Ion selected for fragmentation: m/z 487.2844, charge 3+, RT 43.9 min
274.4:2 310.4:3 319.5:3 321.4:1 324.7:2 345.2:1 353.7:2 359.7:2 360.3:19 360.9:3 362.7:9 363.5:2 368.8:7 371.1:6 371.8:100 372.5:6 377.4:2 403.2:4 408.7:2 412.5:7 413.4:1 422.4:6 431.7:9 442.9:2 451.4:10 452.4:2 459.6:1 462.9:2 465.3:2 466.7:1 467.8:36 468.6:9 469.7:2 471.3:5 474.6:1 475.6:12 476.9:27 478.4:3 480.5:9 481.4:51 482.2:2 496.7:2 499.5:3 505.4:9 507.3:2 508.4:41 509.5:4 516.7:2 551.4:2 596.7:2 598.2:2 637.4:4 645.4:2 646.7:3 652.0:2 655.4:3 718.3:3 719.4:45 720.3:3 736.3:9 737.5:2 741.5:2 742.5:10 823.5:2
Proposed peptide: [TMTpro]-FVGQSEGK[TMTpro] 0.99
Formula: C53[13C]14H108N12[15N]4O19
Intensity explained: 38%
Cleavages seen: 5 of 7
Organism: Homo sapiens
Precursor neutral mass: 1458.831 Da
Residues the ladder does not order: F1-V2, G3-Q4
Matched peaks:
274.4 2 n/a
310.4 3 n/a
319.5 3 n/a
321.4 1 n/a
324.7 2 n/a
345.2 1 n/a
353.7 2 n/a
359.7 2 n/a
360.3 19 n/a
360.9 3 n/a
362.7 9 y4(2+)
363.5 2 n/a
368.8 7 b4(2+)
371.1 6 n/a
371.8 100 n/a
372.5 6 n/a
377.4 2 n/a
403.2 4 n/a
408.7 2 n/a
412.5 7 n/a
413.4 1 n/a
422.4 6 n/a
431.7 9 n/a
442.9 2 n/a
451.4 10 y1
452.4 2 n/a
459.6 1 n/a
462.9 2 n/a
465.3 2 n/a
466.7 1 n/a
467.8 36 b6-H2O(2+)
468.6 9 n/a
469.7 2 n/a
471.3 5 n/a
474.6 1 n/a
475.6 12 n/a
476.9 27 b6(2+)
478.4 3 n/a
480.5 9 n/a
481.4 51 p-H2O(3+)
482.2 2 n/a
496.7 2 n/a
499.5 3 n/a
505.4 9 n/a
507.3 2 n/a
508.4 41 y2
509.5 4 y2 isotope
516.7 2 n/a
551.4 2 b2
596.7 2 n/a
598.2 2 n/a
637.4 4 y3
645.4 2 n/a
646.7 3 n/a
652.0 2 n/a
655.4 3 n/a
718.3 3 n/a
719.4 45 n/a
720.3 3 n/a
736.3 9 b4
737.5 2 n/a
741.5 2 n/a
742.5 10 n/a
823.5 2 b5

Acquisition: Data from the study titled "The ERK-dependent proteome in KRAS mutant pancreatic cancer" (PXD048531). organism=Homo sapiens. The sample was digested using trypsin. Data were collected with CID fragmentation on Orbitrap Fusion Lumos. Fragments were measured at unit resolution, so match them within 0.5 m/z.